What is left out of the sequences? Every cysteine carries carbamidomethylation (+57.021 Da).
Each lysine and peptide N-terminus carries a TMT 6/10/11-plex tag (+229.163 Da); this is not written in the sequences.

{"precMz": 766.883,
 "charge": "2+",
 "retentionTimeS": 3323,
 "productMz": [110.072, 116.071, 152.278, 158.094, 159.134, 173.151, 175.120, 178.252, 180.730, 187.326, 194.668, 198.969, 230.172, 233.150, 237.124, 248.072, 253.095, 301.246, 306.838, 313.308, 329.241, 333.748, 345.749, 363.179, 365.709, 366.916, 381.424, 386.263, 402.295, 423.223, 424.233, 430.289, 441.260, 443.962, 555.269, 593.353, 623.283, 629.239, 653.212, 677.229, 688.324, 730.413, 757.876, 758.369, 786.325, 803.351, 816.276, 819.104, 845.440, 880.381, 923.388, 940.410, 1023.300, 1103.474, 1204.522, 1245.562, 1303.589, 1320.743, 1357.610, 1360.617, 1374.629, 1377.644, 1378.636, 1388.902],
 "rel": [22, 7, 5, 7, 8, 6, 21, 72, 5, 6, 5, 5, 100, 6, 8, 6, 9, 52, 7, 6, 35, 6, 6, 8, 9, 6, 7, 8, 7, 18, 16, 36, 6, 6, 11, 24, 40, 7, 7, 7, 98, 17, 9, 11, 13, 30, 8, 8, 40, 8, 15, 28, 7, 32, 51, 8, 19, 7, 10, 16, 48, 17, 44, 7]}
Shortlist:
#1 VTYHDSCH[+15.9949]LR: 90%
Monoisotopic mass: 1531.7405 Da; Explained intensity: 64%; Cleavages seen: 8 of 9; Protein match: 4Fe-4S ferredoxin-type domain-containing protein (Dhaf_3083, B8G045); Protein positions: 605-614; Residues the ladder does not order: S6-C7
Marked peaks: 175.120 [y1], 441.260 [y3], 688.324 [y5], 803.351 [y6], 940.410 [y7], 1103.474 [y8], 1204.522 [y9], 329.241 [b1], 430.289 [b2], 593.353 [b3], 730.413 [b4], 845.440 [b5], 423.223 [b5^2+], 1245.562 [b8], 623.283 [b8^2+], 158.094 [y1-NH3], 424.233 [y3-NH3], 786.325 [y6-NH3], 923.388 [y7-NH3], 301.246 [a1], 402.295 [a2], 757.876 [p-H2O^2+], 758.369 [p-NH3^2+], 248.072 [int(SC)], 253.095 [int(HD)], 110.072 [immonium H], 230.172 [cleaved tag]

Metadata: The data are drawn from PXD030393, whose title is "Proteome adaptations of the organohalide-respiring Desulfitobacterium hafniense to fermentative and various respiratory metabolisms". Origin (species): Desulfitobacterium hafniense DCB-2. Recorded for this sample: strain: DCB-2; material: cells; extract: OFF-Gel peptide fraction; fraction: 09. The protein sample was treated with trypsin for digestion. How were the spectra acquired? On Orbitrap Fusion Lumos, using HCD.